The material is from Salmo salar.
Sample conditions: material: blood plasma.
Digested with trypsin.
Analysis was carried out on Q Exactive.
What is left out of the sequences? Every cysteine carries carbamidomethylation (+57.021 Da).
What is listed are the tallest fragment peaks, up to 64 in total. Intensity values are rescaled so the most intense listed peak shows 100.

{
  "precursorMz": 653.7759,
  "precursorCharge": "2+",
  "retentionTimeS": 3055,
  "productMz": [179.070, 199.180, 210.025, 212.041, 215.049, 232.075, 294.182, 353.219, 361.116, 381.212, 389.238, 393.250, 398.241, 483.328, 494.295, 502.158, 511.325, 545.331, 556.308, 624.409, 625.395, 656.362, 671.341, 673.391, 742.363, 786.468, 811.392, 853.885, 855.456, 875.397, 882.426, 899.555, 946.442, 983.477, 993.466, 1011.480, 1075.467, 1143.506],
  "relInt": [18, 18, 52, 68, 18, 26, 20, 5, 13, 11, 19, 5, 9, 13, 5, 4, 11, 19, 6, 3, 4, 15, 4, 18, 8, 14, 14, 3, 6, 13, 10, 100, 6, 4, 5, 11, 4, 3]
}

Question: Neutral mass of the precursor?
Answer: 1305.537 Da, obtained as 2 × (m/z − 1.00728).

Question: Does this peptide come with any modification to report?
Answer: Yes, list oxidation on M6.

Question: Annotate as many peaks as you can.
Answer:
- y(2), 294.182
- y(3), 393.250
- y(4), 556.308
- y(5), 671.341
- y(7), 875.397
- y(8), 946.442
- y(9), 1075.467
- b(2), 232.075
- b(3), 361.116
- y(9)-CH4SO, 1011.480

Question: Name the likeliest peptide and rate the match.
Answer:
* ACEAGM(ox)DYVFK: 99%

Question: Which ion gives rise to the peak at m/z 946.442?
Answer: m/z 946.442 is y(8): the last 8 residues (AGMDYVFK), charge 1+.

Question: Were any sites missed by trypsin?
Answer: The peptide contains none.

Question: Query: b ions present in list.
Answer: b2 and b3.

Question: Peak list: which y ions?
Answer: y2, y3, y4, y5, y7, y8 and y9.